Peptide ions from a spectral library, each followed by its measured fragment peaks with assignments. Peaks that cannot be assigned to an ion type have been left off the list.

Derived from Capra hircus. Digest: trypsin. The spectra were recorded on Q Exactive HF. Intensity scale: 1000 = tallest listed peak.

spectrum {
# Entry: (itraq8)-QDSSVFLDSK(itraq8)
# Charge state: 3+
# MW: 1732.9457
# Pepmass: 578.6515
mass/charge	RelativeIntensity	Annotation
261.161	61	y2-NH3(2+)
305.208	262	intact tag
433.266	512	b1
451.315	461	y1
538.346	649	y2
548.291	512	b2
617.323	119	b3-H2O
653.374	642	y3
694.362	192	a4
704.348	1000	b4-H2O
722.358	994	b4
766.456	187	y4
803.417	297	b5-H2O
821.425	734	b5
913.515	92	y5
940.500	100	a6
968.490	237	b6
}
Estimated confidence: 99%

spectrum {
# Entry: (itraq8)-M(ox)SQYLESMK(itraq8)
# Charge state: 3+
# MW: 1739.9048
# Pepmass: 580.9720
mass/charge	RelativeIntensity	Annotation
101.071	86	imm(Q)
102.055	127	imm(E)
104.053	156	imm(M)
136.076	1000	imm(Y)
305.209	247	intact tag
451.313	636	y1
452.244	489	b1
521.265	75	b2-H2O
539.277	109	b2
603.338	188	b3-CH4SO
639.338	72	a3
649.324	107	b3-H2O
667.335	565	b3
669.388	227	y3
766.403	116	b4-CH4SO
780.417	63	y4-H2O
798.431	118	y4
830.401	341	b4
}
Estimated confidence: 99%